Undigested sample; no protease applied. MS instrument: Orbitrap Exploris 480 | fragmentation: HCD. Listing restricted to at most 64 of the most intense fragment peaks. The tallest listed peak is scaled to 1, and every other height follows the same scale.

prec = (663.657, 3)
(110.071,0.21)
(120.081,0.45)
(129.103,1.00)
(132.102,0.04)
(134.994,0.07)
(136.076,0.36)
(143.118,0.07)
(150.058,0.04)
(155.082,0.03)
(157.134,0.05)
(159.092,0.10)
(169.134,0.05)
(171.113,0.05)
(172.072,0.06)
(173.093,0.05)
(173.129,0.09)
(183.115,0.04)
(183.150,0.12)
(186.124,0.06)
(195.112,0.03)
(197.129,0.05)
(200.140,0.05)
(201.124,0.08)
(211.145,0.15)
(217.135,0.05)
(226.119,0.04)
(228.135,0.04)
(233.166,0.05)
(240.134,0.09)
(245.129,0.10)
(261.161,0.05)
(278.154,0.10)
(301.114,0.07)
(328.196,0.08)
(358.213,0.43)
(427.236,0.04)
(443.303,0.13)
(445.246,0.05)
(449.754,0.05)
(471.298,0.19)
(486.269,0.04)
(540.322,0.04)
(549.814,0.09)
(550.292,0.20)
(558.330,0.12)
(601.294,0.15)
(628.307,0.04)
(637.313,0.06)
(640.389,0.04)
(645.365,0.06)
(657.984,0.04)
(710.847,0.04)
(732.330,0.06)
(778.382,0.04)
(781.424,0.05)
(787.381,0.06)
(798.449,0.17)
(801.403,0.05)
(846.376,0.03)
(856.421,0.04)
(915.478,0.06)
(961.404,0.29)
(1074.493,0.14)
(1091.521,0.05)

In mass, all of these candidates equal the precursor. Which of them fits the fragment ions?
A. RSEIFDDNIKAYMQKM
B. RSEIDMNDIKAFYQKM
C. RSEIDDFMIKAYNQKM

B
The number of matched b and y ions is 4 for A, 12 for B and 6 for C.

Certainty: near certain
Assigned peaks: 150.058 is y1, 278.154 is y2, 787.381 is y6, 915.478 is y7, 486.269 is b4, 601.294 is b5, 732.330 is b6, 846.376 is b7, 961.404 is b8, 1074.493 is b9, 637.313 is b11++, 710.847 is b12++, 628.307 is b11-H2O++, 657.984 is prec-NH3+++, 120.081 is F immonium, 136.076 is Y immonium